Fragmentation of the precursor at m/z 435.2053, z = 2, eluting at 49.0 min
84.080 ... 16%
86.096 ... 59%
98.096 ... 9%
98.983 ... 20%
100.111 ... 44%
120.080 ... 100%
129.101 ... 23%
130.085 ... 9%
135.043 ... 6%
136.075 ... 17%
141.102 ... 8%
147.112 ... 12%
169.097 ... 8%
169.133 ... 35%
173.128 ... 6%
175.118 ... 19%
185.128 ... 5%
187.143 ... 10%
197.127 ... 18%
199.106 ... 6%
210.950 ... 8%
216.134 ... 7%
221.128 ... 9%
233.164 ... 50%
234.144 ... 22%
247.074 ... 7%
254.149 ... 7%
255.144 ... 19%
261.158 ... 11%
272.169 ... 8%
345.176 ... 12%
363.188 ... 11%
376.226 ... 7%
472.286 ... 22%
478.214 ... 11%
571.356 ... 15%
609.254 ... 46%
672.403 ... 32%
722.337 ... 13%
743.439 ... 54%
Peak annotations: 147.112 (y1 +K); 234.144 (y2 +S); 363.188 (y3 +E); 478.214 (y4 +D); 609.254 (y5 +M); 722.337 (y6 +L); 261.158 (b2 +FL); 129.101 (y1-H2O); 130.085 (y1-NH3); 216.134 (y2-H2O); 345.176 (y3-H2O); 233.164 (a2); 247.074 (int MD); 84.080 (imm(K-NH3)); 86.096 (imm(L/I)); 120.080 (imm(F))
Ranking: {"FLMDESK": "99%"}
Monoisotopic mass: 868.4001 Da; Precursor error: -4.6 ppm; Bonds covered: 6 of 6; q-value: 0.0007; Order taken from the database: none

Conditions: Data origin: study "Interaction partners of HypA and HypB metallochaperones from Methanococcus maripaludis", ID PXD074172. Sample organism: Methanococcus maripaludis. Conditions of this sample: material: Strep-Tactin affinity-purified protein complexes. The proteins underwent trypsin digestion. Acquisition instrument: Orbitrap Fusion Lumos.